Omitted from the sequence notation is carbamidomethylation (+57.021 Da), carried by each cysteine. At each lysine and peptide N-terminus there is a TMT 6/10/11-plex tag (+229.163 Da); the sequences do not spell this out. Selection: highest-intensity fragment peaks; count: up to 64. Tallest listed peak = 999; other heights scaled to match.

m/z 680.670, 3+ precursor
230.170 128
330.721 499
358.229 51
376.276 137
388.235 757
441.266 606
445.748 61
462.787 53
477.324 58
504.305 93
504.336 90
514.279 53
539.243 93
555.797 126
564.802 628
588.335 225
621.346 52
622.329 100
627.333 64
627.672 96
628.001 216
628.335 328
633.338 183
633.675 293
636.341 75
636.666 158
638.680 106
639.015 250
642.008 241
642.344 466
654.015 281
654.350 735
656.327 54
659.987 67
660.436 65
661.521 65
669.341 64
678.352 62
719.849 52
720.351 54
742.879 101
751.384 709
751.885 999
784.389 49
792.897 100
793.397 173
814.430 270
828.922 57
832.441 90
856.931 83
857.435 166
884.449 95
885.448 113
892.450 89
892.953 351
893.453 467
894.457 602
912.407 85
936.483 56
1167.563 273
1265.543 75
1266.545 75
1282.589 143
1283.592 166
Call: GAT(ph)FPETHDDRQK [firm, 99%]
Mods: phosphorylation on T3
Molecular formula: C79[13C]8H137N22[15N]2O30P
Intensity explained: 51%
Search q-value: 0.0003
Protein: Tyrosine kinase-like protein (PF3D7_1349300, Q8IDK6)
Protein's organism: Plasmodium falciparum
Measured neutral mass: 2038.988 Da
Marked peaks: intact tag 230.170, y3^2 330.721, b2 358.229, y1 376.276, y4^2 388.235, b3-H3PO4 441.266, y5^2 445.748, y2 504.336, y6^2 514.279, b3 539.243, y7-H2O^2 555.797, y7^2 564.802, b4-H3PO4 588.335, y3 660.436, y9-NH3^2 669.341, b11-H3PO4^2 719.849, b11-H3PO4^2 isotope 720.351, y10^2 751.384, y10^2 isotope 751.885, y11-H3PO4^2 792.897, y11-H3PO4^2 isotope 793.397, b6-H3PO4 814.430, b6 912.407, b9-H3PO4 1167.563, b9 1265.543, b9 isotope 1266.545, b10-H3PO4 1282.589, b10-H3PO4 isotope 1283.592

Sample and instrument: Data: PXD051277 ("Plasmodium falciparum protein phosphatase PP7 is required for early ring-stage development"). This sample is of Plasmodium falciparum 3D7 origin. Recorded for this sample: strain: 3D7 DiCre PP7-HA:loxP; material: schizonts (saponin-lysed parasite pellet); medium: RPMI 1640 with Albumax II in human erythrocytes; extract: SMOAC phosphopeptide enrichment, basic reversed-phase fractionation; tmt channels: vehicle (DMSO) vs rapamycin-induced PP7 disruption, 5 each; fraction: fraction 4. Protein digestion was performed with trypsin. Fragmentation by CID; spectra measured on Orbitrap Eclipse.